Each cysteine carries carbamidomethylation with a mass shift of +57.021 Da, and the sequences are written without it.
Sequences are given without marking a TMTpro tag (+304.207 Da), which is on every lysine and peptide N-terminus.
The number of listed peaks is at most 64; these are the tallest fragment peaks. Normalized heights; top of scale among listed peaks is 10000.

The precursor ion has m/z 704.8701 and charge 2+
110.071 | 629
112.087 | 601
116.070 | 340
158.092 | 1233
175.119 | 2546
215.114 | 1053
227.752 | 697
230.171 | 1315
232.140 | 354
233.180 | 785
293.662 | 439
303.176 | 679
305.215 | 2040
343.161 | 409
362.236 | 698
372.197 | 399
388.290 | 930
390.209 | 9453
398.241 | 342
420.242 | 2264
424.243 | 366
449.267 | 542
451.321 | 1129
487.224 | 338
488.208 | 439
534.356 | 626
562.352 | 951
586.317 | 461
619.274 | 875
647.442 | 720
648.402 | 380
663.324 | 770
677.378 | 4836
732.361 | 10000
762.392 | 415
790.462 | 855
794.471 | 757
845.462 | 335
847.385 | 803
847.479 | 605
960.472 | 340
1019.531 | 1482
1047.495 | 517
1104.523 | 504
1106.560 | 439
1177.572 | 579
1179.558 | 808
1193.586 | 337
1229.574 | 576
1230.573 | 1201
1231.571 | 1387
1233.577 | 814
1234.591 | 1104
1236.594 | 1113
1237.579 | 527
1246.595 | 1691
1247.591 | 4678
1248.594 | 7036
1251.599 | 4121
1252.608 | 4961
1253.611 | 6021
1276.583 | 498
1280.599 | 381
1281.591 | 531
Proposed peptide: GSLDLGGDSAGR - 99%
Calculated monoisotopic mass: 1407.7279 Da
Precursor error: -1.6 ppm
Backbone bonds with an ion: 10 of 11
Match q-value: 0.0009
Protein match: Heterogeneous nuclear ribonucleoprotein U (HNRNPU, Q00839)
Residues: 58-69
Observed mass: 1407.726 Da
Cleavage: one end was not made by the enzyme
Identified fragments: {"y8": 732.36, "y4": 390.21, "b4": 677.38, "y1": 175.12, "intact tag": 305.22, "b8": 1019.53, "y1-NH3": 158.09, "y2-NH3": 215.11, "b3": 562.35, "y7": 619.27, "b5": 790.46, "y9": 847.39, "b1": 362.24, "y3": 303.18, "a3": 534.36, "b6": 847.48, "immonium R-NH3": 112.09, "b2": 449.27, "y11": 1047.50, "y5-NH3": 488.21, "b9": 1106.56, "internal DLGG": 343.16, "y4-H2O": 372.20, "y2": 232.14, "y10": 960.47, "y5-H2O": 487.22}

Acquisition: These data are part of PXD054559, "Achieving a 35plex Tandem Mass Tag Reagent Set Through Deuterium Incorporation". Species of origin: Homo sapiens. Sample conditions: material: cells. For digestion, trypsin was used. Fragmentation was done with HCD.